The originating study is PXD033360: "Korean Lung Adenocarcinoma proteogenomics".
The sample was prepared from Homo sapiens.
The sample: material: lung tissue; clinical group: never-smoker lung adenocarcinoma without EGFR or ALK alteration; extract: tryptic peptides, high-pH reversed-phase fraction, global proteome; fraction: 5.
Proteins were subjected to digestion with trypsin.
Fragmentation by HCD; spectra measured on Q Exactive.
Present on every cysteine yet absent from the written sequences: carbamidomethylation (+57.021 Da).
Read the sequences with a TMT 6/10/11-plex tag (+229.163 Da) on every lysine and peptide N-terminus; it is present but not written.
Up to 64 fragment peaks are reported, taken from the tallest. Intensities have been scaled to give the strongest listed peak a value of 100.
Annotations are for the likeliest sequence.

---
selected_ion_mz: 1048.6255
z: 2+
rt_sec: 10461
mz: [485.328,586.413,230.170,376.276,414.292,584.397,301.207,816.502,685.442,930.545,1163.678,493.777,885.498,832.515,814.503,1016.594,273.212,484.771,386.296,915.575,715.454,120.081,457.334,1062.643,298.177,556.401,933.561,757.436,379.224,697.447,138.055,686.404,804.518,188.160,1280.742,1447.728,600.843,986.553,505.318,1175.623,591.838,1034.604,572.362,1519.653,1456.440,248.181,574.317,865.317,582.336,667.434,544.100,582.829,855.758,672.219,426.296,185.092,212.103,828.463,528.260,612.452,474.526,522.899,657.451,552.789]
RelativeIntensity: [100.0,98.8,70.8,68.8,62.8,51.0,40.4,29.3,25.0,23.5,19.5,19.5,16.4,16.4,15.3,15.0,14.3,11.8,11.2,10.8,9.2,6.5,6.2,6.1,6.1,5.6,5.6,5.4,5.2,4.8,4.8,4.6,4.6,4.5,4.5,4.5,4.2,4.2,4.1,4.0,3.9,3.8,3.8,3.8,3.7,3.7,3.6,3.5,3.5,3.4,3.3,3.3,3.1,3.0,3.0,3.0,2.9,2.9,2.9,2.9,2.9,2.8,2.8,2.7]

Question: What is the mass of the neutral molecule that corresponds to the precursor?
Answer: It is 2095.236 Da, since (m/z − 1.00728) × 2 gives that value.

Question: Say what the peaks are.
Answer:
376.28: y1 +K
586.41: y3 +PL
715.45: y4 +E
816.50: y5 +T
915.58: y6 +V
1062.64: y7 +F
1163.68: y8 +T
301.21: b1 +A
414.29: b2 +L
485.33: b3 +A
584.40: b4 +V
685.44: b5 +T
832.52: b6 +F
933.56: b7 +T
1034.60: b8 +T
1280.74: b10 +FV
697.45: y4-18
667.43: b5-18
814.50: b6-18
1016.59: b8-18
273.21: a1
386.30: a2
457.33: a3
556.40: a4
657.45: a5
804.52: a6
120.08: imm(F)
230.17: whole tag

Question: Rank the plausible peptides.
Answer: ALAVTFTTFVTEPLK
Confidence in the match: near certain

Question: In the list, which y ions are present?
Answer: y1, y3, y4, y5, y6, y7 and y8.